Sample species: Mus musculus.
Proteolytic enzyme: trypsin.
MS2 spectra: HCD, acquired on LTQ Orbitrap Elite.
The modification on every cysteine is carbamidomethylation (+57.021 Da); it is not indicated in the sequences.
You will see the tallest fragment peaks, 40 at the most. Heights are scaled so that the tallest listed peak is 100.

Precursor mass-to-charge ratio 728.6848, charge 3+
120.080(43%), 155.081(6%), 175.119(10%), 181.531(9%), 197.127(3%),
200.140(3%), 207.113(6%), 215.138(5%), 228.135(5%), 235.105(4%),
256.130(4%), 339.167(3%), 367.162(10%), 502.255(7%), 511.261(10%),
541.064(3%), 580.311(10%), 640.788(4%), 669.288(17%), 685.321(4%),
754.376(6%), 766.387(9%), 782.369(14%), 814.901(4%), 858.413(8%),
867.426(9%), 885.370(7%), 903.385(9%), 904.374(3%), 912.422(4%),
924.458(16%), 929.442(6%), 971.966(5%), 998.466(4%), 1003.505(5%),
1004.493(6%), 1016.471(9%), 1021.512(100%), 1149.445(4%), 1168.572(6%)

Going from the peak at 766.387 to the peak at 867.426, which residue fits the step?
The residue mass of threonine (T) is 101.048, which matches the gap of 101.039.

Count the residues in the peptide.
Peptide length = 19 residues.

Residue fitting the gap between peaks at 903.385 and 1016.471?
That is a gap of 113.086, so it matches leucine or isoleucine (L/I) (residue mass 113.084).

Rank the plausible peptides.
FSPPGDTSNLFPGTWYLER (99%)

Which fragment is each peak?
120.080 -> Imm-F, 155.081 -> internal PG, 175.119 -> y1, 200.140 -> internal NL-CO, 207.113 -> a2, 228.135 -> internal NL, 235.105 -> b2, 256.130 -> internal PGT, 339.167 -> internal SPPG, 367.162 -> internal PPGD, 502.255 -> y8-H2O^2, 511.261 -> y8^2, 580.311 -> y4, 766.387 -> y5, 867.426 -> y6, 885.370 -> b9-H2O, 903.385 -> b9, 924.458 -> y7, 998.466 -> b10-H2O, 1003.505 -> y8-H2O, 1004.493 -> y8-NH3, 1016.471 -> b10, 1021.512 -> y8, 1168.572 -> y9

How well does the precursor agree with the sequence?
Using the theoretical m/z of 728.6847, one obtains an error of +0.1 ppm.

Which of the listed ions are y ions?
y1, y4, y5, y6, y7, y8 and y9.

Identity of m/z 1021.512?
m/z 1021.512 is assigned as y8, that is, the last 8 residues (PGTWYLER), charge 1+.

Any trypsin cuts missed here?
There are none.